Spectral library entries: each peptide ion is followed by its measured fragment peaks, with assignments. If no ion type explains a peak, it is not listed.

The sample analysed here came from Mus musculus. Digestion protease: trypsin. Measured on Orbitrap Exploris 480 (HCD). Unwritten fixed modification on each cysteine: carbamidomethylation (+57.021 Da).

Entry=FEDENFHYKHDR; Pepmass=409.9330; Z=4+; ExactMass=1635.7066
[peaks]
110.071|20[imm. H] 120.081|100[imm. F] 136.075|6[imm. Y] 158.092|1[y1-NH3] 175.119|16[y1]
214.105|6[y3(2+)] 217.082|8[internal ED-CO] 226.082|2[internal EN-H2O] 227.066|4[internal ED-H2O] 244.091|2[internal EN]
245.077|3[internal ED] 249.122|8[a2] 253.092|1[internal HD] 257.140|2[internal FH-CO] 273.135|3[internal HY-CO]
277.118|2[b2] 278.153|1[y4(2+)] 285.135|3[internal FH] 290.145|5[y2] 301.129|3[internal HY]
359.686|3[y5(2+)] 399.179|1[internal NFH] 427.204|13[y3] 448.201|1[internal FHY] 454.203|1[y10(3+)]
492.740|1[y7-H2O(2+)] 501.748|5[y7(2+)] 550.256|3[y8-NH3(2+)] 555.300|10[y4] 558.772|5[y8(2+)]
614.291|4[y9-H2O(2+)] 614.782|4[y9-NH3(2+)] 623.293|2[y9(2+)] 680.806|3[y10(2+)] 718.362|15[y5]
855.423|4[y6]
Confidence: very strong, 99%

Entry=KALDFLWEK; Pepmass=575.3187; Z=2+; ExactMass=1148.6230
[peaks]
120.081|92[imm. F] 129.102|100[y1-H2O] 130.086|21[y1-NH3] 147.113|30[y1] 159.092|27[imm. W]
183.113|10[b2-NH3] 200.139|19[b2] 258.143|19[y2-H2O] 276.154|6[y2] 300.155|9[internal ALD]
376.188|11[internal LDF] 411.226|6[b4-NH3] 462.234|15[y3] 558.290|6[b5-NH3] 722.390|6[y5]
837.411|7[y6] 950.499|10[y7] 1021.533|14[y8]
Confidence: very strong, 99%

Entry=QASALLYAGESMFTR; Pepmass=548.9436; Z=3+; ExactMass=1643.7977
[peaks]
120.081|96[imm. F] 136.075|100[imm. Y] 175.119|20[y1] 259.142|6[a3] 341.147|9[b4-NH3]
343.199|5[internal ASAL] 406.206|6[y3-NH3] 423.238|15[y3] 453.246|10[b5-H2O] 454.233|9[b5-NH3]
471.256|11[b5] 554.269|10[y4] 566.331|10[b6-H2O] 567.323|6[b6-NH3] 584.342|11[b6]
641.306|33[y5] 770.361|7[y6] 827.369|38[y7] 898.411|23[y8] 1061.480|5[y9]
Confidence: strong, 90%

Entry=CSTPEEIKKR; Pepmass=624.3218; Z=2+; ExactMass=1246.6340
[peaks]
133.043|13[a1] 175.118|22[y1] 220.075|12[a2] 230.059|14[b2-H2O] 248.069|19[b2]
331.106|32[b3-H2O] 349.117|16[b3] 431.307|8[y3] 450.269|41[y7(2+)] 491.788|16[y8-H2O(2+)]
500.789|15[y8(2+)] 544.393|10[y4] 615.807|29[p-NH3(2+)] 616.306|36[p-NH3(2+) 13C] 673.435|15[y5]
802.483|12[y6] 899.530|100[y7] 1000.576|14[y8] 1087.599|8[y9]
Confidence: very strong, 99%

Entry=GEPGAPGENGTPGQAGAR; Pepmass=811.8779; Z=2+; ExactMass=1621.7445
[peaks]
127.086|2[internal PG-CO] 155.081|23[internal PG] 159.076|3[a2] 175.119|5[y1] 187.071|5[b2]
226.118|34[internal PGA] 256.129|1[a3] 283.140|5[internal PGQ] 284.123|11[b3] 303.177|4[y3]
341.145|4[b4] 355.162|2[internal EPGA] 374.214|5[y4] 384.188|7[a5] 394.172|3[b5-H2O]
398.164|6[internal PGEN] 412.182|20[b5] 502.275|2[y5] 509.234|6[b6] 556.235|5[internal PGENGT]
559.296|3[y6] 597.286|15[y13-H2O(2+)] 606.291|92[y13(2+)] 632.803|1[y14-H2O(2+)] 633.300|2[y14-NH3(2+)]
639.322|3[y7-NH3] 641.810|11[y14(2+)] 656.346|65[y7] 709.840|5[y16-H2O(2+)] 710.337|7[y16-NH3(2+)]
718.846|53[y16(2+)] 757.392|7[y8] 802.869|2[p-H2O(2+)] 814.415|20[y9] 911.434|2[y10-NH3]
928.458|23[y10] 967.411|1[b11] 1039.487|1[y11-H2O] 1057.499|6[y11] 1114.522|16[y12]
1193.563|3[y13-H2O] 1194.552|6[y13-NH3] 1211.575|100[y13] 1282.606|4[y14] 1339.638|7[y15]
1436.685|3[y16]
Confidence: very strong, 99%